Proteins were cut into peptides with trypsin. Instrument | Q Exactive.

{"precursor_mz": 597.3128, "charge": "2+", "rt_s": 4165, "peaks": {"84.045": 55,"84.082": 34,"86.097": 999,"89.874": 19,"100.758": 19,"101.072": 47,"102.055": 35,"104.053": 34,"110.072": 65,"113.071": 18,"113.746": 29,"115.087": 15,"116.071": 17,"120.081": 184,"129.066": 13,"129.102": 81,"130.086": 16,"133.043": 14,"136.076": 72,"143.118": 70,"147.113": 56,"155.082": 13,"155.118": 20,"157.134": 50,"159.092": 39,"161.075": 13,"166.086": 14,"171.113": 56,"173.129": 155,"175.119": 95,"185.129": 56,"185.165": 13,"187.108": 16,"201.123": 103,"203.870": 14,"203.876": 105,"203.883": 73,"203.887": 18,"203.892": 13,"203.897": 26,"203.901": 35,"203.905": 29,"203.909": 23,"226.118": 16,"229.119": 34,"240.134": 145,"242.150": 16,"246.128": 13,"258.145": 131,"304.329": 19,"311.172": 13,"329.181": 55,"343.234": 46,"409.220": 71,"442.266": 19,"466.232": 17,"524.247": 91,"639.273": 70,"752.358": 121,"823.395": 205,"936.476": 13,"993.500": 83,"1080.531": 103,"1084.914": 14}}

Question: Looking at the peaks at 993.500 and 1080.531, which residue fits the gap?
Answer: The distance between the peaks is 87.031, which fits the residue mass of serine (S), 87.032.

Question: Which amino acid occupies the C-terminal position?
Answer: Arginine, R.

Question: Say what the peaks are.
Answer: 175.12 y(1); 409.22 y(3); 524.25 y(4); 639.27 y(5); 752.36 y(6); 823.40 y(7); 936.48 y(8); 993.50 y(9); 1080.53 y(10); 201.12 b(2); 258.15 b(3); 442.27 b(5); 240.13 b(3)-H2O; 173.13 a(2); 143.12 internal GL-CO; 157.13 internal LA-CO; 171.11 internal GL; 185.13 internal LA; 229.12 internal ID; 242.15 internal GLA; 329.18 internal SGLA; 86.10 imm L/I; 120.08 imm F

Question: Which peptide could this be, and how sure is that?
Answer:
* ISGLAIDDFSR (0.99)

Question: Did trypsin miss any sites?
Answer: There are none.

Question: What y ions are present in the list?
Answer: y1, y3, y4, y5, y6, y7, y8, y9 and y10.

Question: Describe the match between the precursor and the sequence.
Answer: Expected m/z 597.3117; deviation +1.9 ppm.

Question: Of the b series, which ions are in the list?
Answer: b2, b3 and b5.